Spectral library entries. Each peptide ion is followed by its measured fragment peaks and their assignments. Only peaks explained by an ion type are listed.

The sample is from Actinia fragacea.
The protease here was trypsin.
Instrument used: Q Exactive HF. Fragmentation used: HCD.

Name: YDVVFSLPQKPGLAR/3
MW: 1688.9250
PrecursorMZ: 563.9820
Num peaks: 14
120.080 266 imm F
136.075 893 imm Y
175.118 275 y_1
251.102 259 a_2
279.097 625 b_2
334.175 148 internal VFS
378.163 147 b_3
433.762 531 y_8²⁺
513.312 450 y_5
607.352 144 y_11²⁺
607.855 170 y_11²⁺ isotope
641.405 165 y_6
866.517 999 y_8
1066.635 151 y_10
Assignment confidence: very high, 99%

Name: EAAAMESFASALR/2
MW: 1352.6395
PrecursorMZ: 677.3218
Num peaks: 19
104.053 196 imm M
120.080 431 imm F
157.133 283 internal AL-CO
173.091 192 a_2
175.118 378 y_1
185.128 394 internal AL
201.086 404 b_2
254.112 405 b_3-H2O
261.088 237 internal ME
272.122 513 b_3
325.149 477 b_4-H2O
343.160 282 b_4
517.308 322 y_5
664.375 273 y_6
751.404 855 y_7
880.448 999 y_8
1011.487 882 y_9
1082.526 448 y_10
1153.559 274 y_11
Assignment confidence: very high, 99%

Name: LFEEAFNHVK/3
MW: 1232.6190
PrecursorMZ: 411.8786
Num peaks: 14
102.055 79 imm E
110.071 71 imm H
120.080 999 imm F
129.102 96 y_1-H2O
130.086 68 y_1-NH3
147.112 137 y_1
233.164 232 a_2
383.238 83 y_3
478.234 50 y_8-H2O²⁺
497.281 87 y_4
644.347 112 y_5
715.384 130 y_6
844.427 123 y_7
973.465 48 y_8
Assignment confidence: very high, 99%

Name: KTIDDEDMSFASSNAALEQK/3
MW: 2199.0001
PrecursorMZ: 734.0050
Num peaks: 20
104.053 189 imm M
120.080 999 imm F
129.102 348 y_1-H2O
147.112 157 y_1
258.144 108 y_2-NH3
275.170 165 y_2
386.202 130 y_3-H2O
404.213 134 y_3
517.296 181 y_4
588.333 210 y_5
659.371 150 y_6
773.412 218 y_7
806.840 122 b_15²⁺
817.355 179 b_7
860.443 205 y_8
947.476 473 y_9
1017.416 390 b_9-H2O
1018.517 205 y_10
1035.423 269 b_9
1182.496 149 b_10
Assignment confidence: very high, 99%